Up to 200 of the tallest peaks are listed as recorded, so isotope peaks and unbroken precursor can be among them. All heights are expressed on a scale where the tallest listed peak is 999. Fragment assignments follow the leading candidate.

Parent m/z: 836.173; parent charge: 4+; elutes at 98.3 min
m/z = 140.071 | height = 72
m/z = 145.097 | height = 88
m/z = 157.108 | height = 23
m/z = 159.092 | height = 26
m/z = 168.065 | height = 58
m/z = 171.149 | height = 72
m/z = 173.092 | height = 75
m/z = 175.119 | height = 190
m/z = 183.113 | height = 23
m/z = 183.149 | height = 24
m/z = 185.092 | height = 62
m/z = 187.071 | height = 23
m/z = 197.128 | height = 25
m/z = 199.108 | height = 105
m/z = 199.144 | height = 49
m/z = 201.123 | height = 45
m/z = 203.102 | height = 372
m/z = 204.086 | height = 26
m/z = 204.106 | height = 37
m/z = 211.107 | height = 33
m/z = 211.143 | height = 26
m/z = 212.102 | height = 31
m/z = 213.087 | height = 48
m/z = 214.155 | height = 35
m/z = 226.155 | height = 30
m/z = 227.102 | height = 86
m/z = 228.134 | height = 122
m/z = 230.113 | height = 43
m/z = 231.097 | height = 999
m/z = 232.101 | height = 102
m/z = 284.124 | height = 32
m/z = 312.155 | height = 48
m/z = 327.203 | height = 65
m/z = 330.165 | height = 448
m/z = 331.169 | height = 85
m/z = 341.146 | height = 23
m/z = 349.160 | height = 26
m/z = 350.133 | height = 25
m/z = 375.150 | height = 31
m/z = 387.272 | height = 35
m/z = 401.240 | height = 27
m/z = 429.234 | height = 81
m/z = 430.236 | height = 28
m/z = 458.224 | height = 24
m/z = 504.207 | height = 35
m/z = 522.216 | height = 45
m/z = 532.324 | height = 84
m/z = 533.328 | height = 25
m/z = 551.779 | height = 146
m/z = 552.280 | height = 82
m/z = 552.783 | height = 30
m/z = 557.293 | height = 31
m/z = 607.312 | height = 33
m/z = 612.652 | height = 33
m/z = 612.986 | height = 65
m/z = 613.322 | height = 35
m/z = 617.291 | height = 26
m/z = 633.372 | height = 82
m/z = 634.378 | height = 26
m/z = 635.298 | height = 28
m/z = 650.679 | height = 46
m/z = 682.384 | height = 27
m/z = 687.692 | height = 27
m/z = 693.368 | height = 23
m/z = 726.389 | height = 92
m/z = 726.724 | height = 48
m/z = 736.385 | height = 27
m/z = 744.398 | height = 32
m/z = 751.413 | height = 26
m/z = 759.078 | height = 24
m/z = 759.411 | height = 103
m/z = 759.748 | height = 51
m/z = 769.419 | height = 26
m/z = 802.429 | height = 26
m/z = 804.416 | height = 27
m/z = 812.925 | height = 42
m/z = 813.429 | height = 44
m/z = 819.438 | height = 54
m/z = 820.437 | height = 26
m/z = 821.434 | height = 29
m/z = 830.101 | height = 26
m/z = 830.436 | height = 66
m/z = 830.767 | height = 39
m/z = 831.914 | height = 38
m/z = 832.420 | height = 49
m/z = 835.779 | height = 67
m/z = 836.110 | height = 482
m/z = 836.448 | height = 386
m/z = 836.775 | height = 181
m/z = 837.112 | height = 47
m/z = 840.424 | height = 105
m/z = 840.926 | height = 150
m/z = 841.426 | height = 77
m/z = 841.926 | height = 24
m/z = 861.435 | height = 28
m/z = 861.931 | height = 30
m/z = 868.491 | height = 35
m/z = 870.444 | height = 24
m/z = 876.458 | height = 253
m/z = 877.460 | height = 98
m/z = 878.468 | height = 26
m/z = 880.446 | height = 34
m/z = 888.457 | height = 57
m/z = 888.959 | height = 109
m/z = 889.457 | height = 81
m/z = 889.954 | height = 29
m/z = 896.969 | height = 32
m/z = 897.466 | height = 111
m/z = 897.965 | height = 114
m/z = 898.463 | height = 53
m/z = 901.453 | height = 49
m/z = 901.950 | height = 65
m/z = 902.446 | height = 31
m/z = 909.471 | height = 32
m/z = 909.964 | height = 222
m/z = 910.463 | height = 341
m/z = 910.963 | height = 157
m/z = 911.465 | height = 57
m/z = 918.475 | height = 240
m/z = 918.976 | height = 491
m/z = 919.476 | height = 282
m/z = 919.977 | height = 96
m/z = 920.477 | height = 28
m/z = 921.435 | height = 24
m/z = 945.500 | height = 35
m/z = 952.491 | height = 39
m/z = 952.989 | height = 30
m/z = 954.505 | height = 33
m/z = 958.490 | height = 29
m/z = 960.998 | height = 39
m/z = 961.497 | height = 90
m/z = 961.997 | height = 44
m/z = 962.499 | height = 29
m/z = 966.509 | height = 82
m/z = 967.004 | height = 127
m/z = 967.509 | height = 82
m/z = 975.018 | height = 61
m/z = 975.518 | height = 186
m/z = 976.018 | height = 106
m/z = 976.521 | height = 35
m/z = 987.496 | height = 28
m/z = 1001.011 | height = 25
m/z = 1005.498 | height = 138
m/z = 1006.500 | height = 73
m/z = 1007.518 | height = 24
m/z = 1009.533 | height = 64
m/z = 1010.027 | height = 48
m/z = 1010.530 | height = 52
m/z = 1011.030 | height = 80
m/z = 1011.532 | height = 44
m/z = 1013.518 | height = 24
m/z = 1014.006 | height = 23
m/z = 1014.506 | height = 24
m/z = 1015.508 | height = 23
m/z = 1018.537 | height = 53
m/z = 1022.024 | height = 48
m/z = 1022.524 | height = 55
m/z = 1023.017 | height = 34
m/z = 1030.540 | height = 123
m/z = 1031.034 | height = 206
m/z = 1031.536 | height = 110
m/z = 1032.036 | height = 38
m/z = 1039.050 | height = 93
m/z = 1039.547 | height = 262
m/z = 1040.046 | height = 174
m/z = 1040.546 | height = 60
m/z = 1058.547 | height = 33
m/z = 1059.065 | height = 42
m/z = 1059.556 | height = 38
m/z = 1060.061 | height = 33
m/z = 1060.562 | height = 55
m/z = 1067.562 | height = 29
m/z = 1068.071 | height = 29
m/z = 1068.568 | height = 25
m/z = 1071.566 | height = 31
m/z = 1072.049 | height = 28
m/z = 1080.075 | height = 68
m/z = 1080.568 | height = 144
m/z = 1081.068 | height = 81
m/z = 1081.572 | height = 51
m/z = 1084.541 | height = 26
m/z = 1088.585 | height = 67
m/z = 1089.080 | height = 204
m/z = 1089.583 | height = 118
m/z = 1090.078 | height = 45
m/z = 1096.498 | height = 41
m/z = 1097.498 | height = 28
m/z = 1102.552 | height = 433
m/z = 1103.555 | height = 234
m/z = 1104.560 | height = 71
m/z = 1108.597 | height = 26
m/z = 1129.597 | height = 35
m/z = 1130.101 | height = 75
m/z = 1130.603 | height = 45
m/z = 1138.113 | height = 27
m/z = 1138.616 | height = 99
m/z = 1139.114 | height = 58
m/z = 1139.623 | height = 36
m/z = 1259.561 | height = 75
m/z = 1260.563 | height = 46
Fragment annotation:
145.097,a2
157.108,y1-H2O
173.092,b2
175.119,y1
375.150,b4
504.207,b5-H2O
522.216,b5
532.324,y4
533.328,y4 13C
551.779,y10^2
552.280,y10^2 13C
552.783,y10^2 13C2
607.312,a6
617.291,b6-H2O
633.372,y5
634.378,y5 13C
635.298,b6
744.398,y6-H2O
819.438,y7
820.437,y7 13C
831.914,p-NH3^4
832.420,b8-H2O
876.458,y8
877.460,y8 13C
878.468,y8 13C2
921.435,b16^2
987.496,y9-H2O
1005.498,y9
1006.500,y9 13C
1084.541,y10-H2O
1096.498,b10
1097.498,b10 13C
1102.552,y10
1103.555,y10 13C
1104.560,y10 13C2
1259.561,b11
1260.563,b11 13C
Candidates, best first:
1. TASDFISKMDYPKQTQVSVLPEGGETPLFR [0.90]
Mods: none
Share of listed intensity explained: 18%
Bonds covered: 14 of 29
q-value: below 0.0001
Organism: Equus caballus
Observed mass: 3340.663 Da
Order not fixed by the main ion series: T1-A2, S3-D4, S7-D10, P12-Q16, V17-L20, G24-E25, P27-F29

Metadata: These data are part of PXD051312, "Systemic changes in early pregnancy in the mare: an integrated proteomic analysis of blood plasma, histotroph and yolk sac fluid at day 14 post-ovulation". Organism of origin: Equus caballus. Protease for the digest: trypsin. Ions fragmented via HCD.